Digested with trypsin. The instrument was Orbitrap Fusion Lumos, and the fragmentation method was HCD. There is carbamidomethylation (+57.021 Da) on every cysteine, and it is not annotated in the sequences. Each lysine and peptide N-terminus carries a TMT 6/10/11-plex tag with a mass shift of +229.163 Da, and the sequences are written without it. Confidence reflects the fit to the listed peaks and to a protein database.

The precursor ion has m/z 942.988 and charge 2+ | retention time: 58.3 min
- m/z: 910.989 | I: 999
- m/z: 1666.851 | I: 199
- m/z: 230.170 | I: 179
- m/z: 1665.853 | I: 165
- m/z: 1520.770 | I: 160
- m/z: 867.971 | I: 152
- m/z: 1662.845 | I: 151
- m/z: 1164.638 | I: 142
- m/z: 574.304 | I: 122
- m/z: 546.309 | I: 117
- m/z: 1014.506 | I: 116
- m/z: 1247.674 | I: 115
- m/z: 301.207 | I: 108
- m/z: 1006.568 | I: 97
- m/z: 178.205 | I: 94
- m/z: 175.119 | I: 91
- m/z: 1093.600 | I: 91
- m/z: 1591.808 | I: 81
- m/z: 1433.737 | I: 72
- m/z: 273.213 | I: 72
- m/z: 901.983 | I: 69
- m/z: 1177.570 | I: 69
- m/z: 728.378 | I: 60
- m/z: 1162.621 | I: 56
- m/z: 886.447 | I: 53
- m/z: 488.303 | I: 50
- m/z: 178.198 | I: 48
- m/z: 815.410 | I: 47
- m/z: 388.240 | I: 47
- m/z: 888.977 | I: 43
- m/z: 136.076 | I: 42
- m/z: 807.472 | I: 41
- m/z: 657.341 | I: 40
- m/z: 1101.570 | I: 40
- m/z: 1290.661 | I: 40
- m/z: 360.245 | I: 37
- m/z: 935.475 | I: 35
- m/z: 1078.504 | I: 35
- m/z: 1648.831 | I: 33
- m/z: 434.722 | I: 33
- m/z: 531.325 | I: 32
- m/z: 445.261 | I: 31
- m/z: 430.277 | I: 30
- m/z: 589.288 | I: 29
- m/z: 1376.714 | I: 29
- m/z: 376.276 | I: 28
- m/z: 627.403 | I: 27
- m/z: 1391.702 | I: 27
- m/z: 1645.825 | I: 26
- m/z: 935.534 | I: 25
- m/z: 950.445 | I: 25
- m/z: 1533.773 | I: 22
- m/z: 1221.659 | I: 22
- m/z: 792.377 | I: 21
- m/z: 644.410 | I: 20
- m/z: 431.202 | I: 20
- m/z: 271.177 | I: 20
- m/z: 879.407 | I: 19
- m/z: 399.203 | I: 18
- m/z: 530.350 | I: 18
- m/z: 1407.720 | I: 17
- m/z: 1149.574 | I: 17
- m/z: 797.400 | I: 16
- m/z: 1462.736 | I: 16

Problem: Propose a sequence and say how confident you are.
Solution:
1. ASGEM[Oxidation]ASAQYITAALR: 0.99

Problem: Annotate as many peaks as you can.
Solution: y1 at 175.119; y4 at 430.277; y5 at 531.325; y6 at 644.410; y7 at 807.472; y8 at 935.534; y9 at 1006.568; y10 at 1093.600; y11 at 1164.638; b1 at 301.207; b2 at 388.240; b3 at 445.261; b4 at 574.304; b6 at 792.377; b7 at 879.407; b8 at 950.445; b9 at 1078.504; y2-NH3 at 271.177; y12-CH4SO at 1247.674; y13-CH4SO at 1376.714; y14-CH4SO at 1433.737; y15-CH4SO at 1520.770; b5-CH4SO at 657.341; b6-CH4SO at 728.378; b7-CH4SO at 815.410; b8-CH4SO at 886.447; b9-CH4SO at 1014.506; b10-CH4SO at 1177.570; b11-CH4SO at 1290.661; b12-CH4SO at 1391.702; b13-CH4SO at 1462.736; b14-CH4SO at 1533.773; a1 at 273.213; a2 at 360.245; a4 at 546.309; prec-CH4SO++ at 910.989; imm(Y) at 136.076; intact tag at 230.170